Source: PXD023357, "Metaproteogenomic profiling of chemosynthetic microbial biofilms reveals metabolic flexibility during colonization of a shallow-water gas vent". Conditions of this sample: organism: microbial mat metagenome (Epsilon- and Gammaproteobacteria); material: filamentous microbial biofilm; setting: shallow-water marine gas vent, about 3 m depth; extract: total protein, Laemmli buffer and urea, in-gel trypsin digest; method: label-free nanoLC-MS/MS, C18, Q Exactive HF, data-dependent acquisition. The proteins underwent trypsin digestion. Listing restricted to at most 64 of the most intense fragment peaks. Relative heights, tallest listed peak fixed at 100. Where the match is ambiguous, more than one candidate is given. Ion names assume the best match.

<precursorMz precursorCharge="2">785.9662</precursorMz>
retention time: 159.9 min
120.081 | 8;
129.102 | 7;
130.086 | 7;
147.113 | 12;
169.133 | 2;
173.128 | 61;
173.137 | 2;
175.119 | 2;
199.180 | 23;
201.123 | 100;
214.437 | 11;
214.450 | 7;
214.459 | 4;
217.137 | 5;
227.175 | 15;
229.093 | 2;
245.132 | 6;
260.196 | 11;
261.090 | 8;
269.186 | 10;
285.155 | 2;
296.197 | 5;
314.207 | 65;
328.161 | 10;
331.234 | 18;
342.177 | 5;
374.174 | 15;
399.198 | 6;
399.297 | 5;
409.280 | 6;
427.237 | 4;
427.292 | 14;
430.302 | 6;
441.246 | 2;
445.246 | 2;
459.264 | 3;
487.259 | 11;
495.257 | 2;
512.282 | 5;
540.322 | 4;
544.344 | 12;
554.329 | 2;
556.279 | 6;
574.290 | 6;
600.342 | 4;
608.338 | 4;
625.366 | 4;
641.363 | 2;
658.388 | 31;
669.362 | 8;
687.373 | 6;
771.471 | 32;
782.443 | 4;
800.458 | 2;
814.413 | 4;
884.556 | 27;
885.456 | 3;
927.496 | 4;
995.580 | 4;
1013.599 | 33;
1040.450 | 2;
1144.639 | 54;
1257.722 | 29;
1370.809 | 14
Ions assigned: 147.11 (y1), 260.20 (y2), 331.23 (y3), 430.30 (y4), 544.34 (y5), 658.39 (y6), 771.47 (y7), 884.56 (y8), 1013.60 (y9), 1144.64 (y10), 1257.72 (y11), 1370.81 (y12), 201.12 (b2), 314.21 (b3), 427.29 (b4), 687.37 (b6), 800.46 (b7), 129.10 (y1-18), 130.09 (y1-17), 641.36 (y6-17), 995.58 (y9-18), 296.20 (b3-18), 409.28 (b4-18), 540.32 (b5-18), 669.36 (b6-18), 782.44 (b7-18), 173.13 (a2), 399.30 (a4), 199.18 (internal II-28), 217.14 (internal IM-28), 227.18 (internal II), 229.09 (internal NN), 245.13 (internal IM), 261.09 (internal ME), 285.16 (internal NVA), 328.16 (internal NNV), 342.18 (internal INN), 374.17 (internal IME), 399.20 (internal NNVA), 441.25 (internal INNV), 487.26 (internal IIME)
Match: TVIIMELINNVALK, probability 0.99
Modified residues: none | Molecular formula: C71H127N17O20S | Explained intensity: 87% | Bond coverage: 12 of 13 | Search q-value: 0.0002 | Neutral mass: 1569.918 Da